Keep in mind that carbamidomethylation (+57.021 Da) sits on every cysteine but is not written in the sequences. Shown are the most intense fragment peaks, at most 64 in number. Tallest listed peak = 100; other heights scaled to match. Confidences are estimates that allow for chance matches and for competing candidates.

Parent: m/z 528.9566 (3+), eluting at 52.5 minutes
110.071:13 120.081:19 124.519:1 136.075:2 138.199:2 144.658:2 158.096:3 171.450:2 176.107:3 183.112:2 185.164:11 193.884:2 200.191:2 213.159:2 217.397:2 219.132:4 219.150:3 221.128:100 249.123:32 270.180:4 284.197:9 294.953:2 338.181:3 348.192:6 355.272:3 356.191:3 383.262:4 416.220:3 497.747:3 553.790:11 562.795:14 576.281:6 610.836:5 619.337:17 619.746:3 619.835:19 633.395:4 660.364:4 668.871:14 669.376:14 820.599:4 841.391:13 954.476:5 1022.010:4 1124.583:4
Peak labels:
221.128	a2+
249.123	b2+
619.835	y11++ 13C
120.081	immonium F
619.337	y11++
669.376	y12++ 13C
562.795	y10++
668.871	y12++
110.071	immonium H
841.391	y7+
553.790	y10-H2O++
185.164	VL-CO internal
284.197	LGL internal
348.192	b3+
576.281	y5+
954.476	y8+
1124.583	y10+
219.132	y2+
660.364	y12-NH3++
270.180	VLG internal
383.262	VLGL internal
338.181	y3-H2O+
356.191	y3+
213.159	VL internal
136.075	immonium Y
Top candidate: TFVLGLLHQGYHSL [0.99]
PTMs: none
Calculated mass: 1583.8460 Da
Protein: Ubiquitin carboxyl-terminal hydrolase 38 (USP38, Q8NB14)
Protein's organism: Homo sapiens
Measured neutral mass: 1583.848 Da

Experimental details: The sample comes from Homo sapiens. Frag. method: HCD.